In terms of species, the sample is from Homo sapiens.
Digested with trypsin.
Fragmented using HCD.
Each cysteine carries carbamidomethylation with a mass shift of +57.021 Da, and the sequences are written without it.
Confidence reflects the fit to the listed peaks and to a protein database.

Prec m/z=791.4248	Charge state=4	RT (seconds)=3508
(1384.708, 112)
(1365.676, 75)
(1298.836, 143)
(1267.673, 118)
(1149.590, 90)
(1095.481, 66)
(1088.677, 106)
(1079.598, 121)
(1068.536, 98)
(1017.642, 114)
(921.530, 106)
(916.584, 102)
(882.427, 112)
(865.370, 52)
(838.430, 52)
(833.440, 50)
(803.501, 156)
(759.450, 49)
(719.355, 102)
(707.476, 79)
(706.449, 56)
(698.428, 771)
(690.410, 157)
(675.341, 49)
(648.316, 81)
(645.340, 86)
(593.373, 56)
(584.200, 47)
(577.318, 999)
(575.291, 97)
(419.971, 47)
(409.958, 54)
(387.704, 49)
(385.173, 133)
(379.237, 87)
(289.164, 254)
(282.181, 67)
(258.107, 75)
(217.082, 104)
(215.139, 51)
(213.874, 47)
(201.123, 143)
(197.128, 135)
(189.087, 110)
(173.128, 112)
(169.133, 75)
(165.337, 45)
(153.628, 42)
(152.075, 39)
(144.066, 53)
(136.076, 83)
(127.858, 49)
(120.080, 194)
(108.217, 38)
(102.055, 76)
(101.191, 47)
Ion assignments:
577.32 → y5
289.16 → y5²⁺
690.41 → y6
803.50 → y7
916.58 → y8
1088.68 → y10
698.43 → y13²⁺
217.08 → b2
385.17 → b4
189.09 → a2
173.13 → LS-CO internal
197.13 → TI-H2O internal
201.12 → LS internal
215.14 → TI internal
258.11 → QE internal
282.18 → PAL internal
379.24 → PPLA internal
102.06 → imm E
120.08 → imm F
Match: DTPALFNFTTQELSSNPPLATILIPPHAR isolated at M+1 [0.80]
Observed mass: 3161.670 Da (M+1 peak)